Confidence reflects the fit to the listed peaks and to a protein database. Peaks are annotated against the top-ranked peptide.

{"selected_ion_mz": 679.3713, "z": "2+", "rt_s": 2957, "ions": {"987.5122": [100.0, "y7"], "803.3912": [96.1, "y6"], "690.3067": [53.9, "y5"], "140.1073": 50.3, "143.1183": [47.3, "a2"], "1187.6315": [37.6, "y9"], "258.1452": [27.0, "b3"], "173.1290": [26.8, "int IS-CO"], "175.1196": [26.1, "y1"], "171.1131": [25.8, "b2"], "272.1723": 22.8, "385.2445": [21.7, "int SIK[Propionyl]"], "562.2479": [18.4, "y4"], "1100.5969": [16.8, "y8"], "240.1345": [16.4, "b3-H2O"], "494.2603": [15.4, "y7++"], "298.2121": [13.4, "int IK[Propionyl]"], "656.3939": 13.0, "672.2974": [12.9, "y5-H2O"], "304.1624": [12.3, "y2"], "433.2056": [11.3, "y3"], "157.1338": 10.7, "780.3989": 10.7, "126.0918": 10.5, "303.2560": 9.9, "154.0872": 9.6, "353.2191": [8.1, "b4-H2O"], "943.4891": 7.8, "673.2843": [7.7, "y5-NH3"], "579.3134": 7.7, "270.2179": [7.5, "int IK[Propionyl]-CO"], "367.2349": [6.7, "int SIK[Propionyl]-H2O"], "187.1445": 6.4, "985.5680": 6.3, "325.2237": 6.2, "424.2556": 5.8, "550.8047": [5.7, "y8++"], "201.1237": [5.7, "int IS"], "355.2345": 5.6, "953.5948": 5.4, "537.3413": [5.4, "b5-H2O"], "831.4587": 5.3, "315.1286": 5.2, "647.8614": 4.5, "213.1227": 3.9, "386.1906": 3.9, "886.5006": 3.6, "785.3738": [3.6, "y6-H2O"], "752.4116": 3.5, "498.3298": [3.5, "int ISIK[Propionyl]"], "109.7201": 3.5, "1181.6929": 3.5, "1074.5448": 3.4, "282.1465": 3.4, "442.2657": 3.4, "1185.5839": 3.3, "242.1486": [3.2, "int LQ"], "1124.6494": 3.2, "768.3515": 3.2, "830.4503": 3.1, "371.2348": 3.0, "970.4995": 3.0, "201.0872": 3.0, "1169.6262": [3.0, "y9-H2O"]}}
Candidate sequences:
  GISIK[Propionyl]LQEEER	0.90
Elemental formula: C58H100N16O21
Precursor mass error: +2.3 ppm
Explained intensity: 71%
Bonds covered: 9 of 10
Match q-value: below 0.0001
Protein's organism: Homo sapiens
Neutral mass: 1356.728 Da

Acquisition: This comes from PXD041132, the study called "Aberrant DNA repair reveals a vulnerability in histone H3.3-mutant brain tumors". The sample originates from Homo sapiens. The sample: strain: U2OS; material: cells (histone gel bands from total extract). The protease here was trypsin. Mass spectrometer Q Exactive HF, fragmentation HCD.